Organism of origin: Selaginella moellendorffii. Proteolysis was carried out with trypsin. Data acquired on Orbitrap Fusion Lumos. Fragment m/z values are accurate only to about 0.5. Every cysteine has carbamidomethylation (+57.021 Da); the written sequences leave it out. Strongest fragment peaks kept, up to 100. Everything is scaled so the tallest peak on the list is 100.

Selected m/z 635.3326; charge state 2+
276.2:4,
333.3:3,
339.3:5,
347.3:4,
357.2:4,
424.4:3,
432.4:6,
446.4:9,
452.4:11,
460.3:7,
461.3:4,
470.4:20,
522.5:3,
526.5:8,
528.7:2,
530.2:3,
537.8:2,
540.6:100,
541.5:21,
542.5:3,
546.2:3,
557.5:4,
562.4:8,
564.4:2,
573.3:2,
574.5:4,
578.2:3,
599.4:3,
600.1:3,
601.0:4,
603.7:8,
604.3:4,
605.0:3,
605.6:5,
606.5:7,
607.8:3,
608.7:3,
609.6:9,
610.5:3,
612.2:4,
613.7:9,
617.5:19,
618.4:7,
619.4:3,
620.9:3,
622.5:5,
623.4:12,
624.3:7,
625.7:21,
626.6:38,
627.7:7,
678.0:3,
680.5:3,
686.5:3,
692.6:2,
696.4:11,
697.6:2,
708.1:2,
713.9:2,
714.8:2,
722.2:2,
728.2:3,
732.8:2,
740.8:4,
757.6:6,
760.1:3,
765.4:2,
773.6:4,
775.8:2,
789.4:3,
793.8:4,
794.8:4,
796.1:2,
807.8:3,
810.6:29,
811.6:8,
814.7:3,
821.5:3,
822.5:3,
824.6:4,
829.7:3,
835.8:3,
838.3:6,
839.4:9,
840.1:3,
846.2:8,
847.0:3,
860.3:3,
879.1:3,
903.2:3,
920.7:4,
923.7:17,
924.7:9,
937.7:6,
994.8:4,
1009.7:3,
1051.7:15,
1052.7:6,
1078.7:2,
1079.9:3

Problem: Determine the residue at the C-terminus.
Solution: Arginine (R)

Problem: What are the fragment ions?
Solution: b3 at 276.2, y3 at 333.3, b4 at 347.3, y4 at 446.4, b6-17 at 557.5, b6 at 574.5, y5 at 609.6, y5 isotope at 610.5, parent-18^2+ at 626.6, y6 at 696.4, y6 isotope at 697.6, y7 at 810.6, y7 isotope at 811.6, b8 at 824.6, y8 at 923.7, y8 isotope at 924.7, b9 at 937.7, y9 at 994.8, y10 at 1051.7, y10 isotope at 1052.7, b11-17 at 1078.7

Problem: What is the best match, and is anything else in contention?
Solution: AFGALNSYLASR [very strong, 99%]